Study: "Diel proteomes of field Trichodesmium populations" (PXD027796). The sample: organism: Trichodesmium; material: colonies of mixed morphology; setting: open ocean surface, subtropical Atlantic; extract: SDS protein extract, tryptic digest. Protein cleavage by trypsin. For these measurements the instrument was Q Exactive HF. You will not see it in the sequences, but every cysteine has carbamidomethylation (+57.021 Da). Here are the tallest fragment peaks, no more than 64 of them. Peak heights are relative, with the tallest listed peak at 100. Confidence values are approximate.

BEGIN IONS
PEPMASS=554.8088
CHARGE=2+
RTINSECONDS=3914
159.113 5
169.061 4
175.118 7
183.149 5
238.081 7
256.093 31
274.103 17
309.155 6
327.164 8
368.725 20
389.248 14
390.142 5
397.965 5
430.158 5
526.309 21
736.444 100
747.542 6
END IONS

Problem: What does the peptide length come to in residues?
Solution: Its length is 10 residues.

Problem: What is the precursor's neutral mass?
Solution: Computed: 1107.603 Da. Method: (m/z − 1.00728) × 2.

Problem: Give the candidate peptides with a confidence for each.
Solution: EGSVPLHTLR
Confidence: firm

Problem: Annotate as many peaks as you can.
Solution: b2-H2O+ 169.061, y1+ 175.118, b3-H2O+ 256.093, b3+ 274.103, y6++ 368.725, y3+ 389.248, y4+ 526.309, y6+ 736.444

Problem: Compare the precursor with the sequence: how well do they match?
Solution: Calculated m/z: 554.8091; error: -0.5 ppm.